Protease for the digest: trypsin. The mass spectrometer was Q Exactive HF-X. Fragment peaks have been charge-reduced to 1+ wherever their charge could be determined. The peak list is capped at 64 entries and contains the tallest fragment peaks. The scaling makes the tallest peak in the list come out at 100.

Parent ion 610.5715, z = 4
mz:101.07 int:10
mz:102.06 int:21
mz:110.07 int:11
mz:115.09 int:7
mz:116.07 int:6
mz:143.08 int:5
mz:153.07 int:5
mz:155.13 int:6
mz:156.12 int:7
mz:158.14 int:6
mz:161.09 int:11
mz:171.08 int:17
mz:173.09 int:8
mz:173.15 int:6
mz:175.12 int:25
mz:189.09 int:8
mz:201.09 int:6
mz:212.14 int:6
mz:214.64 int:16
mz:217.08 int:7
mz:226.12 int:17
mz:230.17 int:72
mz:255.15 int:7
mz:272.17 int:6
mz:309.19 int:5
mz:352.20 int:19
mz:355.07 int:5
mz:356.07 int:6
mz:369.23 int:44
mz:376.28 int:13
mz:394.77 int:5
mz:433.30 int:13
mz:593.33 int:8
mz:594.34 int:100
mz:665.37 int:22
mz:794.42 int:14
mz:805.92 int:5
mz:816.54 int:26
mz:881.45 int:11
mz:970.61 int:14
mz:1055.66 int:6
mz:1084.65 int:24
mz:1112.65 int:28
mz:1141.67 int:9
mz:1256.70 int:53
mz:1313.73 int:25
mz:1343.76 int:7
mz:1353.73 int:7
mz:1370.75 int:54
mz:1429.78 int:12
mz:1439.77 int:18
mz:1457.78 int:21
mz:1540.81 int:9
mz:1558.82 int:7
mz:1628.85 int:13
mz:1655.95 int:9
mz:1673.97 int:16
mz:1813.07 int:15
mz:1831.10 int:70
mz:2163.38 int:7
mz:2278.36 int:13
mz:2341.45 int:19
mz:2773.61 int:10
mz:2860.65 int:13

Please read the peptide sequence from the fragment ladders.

The precursor appears at m/z 610.5715 with charge 4+; its neutral mass is 2438.257 Da.

Here is the y series, read from the C-terminus and starting from water plus a proton (19.018):
y1 175.12: +156.10 = R
y2 272.17: +97.05 = P
y3 369.23: +97.06 = P
y5 594.34: +225.11 = a gap that may be P + Q (this step gives no order)
y6 665.37: +71.03 = A
y7 794.42: +129.05 = E
y8 881.45: +87.03 = S
Delta (MH+ - last y): 1557.81 = a gap that this step does not resolve

b ladder, starting at 1.007 for a proton, read from the N-terminus:
b? 816.54: +815.53 = a gap that this step does not resolve
b? 970.61: +154.07 = a gap that may be G + P (this step gives no order)
b? 1084.65: +114.04 = N
b? 1141.67: +57.02 = G
b? 1256.70: +115.03 = D
b? 1313.73: +57.03 = G
b? 1370.75: +57.02 = G
b? 1457.78: +87.03 = S
b? 1558.82: +101.04 = T

Combined: <gap 815.53><gap 154.07>NGDGGSTSEA<gap 225.11>PPR. These steps give only the mass of each gap.

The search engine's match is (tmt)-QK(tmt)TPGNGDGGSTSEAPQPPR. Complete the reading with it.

Gap 815.53 -> (tmt)-QK(tmt)T (815.527)
Gap 154.07 -> PG (154.074)
Gap 225.11 -> PQ (225.111)
Its calculated mass is 2438.256 Da, and the precursor gives 2438.257.

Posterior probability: 99%
Peak annotations: 594.34 -> y5, 230.17 -> intact tag, 1370.75 -> b10, 1256.70 -> b8, 369.23 -> y3, 816.54 -> b3, 1313.73 -> b9, 175.12 -> y1, 1084.65 -> b6, 665.37 -> y6, 102.06 -> imm E, 1457.78 -> b11, 352.20 -> y3-17, 1439.77 -> b11-18, 226.12 -> internal PQ, 171.08 -> internal ST-18, 970.61 -> b5, 794.42 -> y7, 1429.78 -> a11, 881.45 -> y8, 161.09 -> internal ST-28, 101.07 -> imm Q, 1540.81 -> b12-18, 1141.67 -> b7, 173.09 -> internal EA-28, 189.09 -> internal ST, 255.15 -> y2-17, 217.08 -> internal SE, 1558.82 -> b12, 1353.73 -> b10-17, 201.09 -> internal EA, 272.17 -> y2